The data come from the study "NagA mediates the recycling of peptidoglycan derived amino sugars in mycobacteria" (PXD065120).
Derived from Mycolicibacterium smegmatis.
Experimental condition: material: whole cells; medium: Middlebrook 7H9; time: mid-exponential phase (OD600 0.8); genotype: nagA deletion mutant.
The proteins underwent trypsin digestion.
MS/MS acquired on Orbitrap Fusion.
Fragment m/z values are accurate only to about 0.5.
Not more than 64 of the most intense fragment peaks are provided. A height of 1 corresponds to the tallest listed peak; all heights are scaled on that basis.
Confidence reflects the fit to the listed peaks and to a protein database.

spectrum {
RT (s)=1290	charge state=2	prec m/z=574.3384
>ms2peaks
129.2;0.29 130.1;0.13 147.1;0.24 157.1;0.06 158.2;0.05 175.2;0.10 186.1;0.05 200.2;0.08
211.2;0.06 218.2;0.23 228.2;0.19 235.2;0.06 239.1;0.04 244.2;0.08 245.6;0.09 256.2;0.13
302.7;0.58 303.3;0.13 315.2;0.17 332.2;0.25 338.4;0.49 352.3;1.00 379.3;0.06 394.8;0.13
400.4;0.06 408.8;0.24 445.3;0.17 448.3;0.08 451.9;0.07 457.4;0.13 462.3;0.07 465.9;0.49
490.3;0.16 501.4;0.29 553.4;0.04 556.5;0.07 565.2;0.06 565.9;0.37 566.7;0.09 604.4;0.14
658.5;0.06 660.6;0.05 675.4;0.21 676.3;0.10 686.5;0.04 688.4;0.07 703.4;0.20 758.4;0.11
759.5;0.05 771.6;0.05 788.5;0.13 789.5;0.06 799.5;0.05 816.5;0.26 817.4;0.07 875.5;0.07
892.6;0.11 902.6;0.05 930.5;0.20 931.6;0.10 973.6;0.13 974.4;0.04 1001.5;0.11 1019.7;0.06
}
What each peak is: 147.1 y1, 218.2 y2, 332.2 y3, 445.3 y4, 658.5 y6, 892.6 y8, 256.2 b2, 490.3 b4, 604.4 b5, 302.7 b5²⁺, 703.4 b6, 352.3 b6²⁺, 816.5 b7, 408.8 b7²⁺, 930.5 b8, 465.9 b8²⁺, 1001.5 b9, 501.4 b9²⁺, 200.2 y2-H2O, 315.2 y3-NH3, 875.5 y8-NH3, 239.1 b2-NH3, 686.5 b6-NH3, 799.5 b7-NH3, 228.2 a2, 462.3 a4, 788.5 a7, 902.6 a8, 129.2 a1 or y1-H2O, 973.6 a9 or y9-H2O, 817.4 b7 iso1, 931.6 b8 iso1
First choice: RVPHNVLNAK
Certainty: very strong
Modified residues: none
Elemental formula: C50H86N18O13
Error: +0.1 ppm
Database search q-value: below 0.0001
Species: Mycolicibacterium smegmatis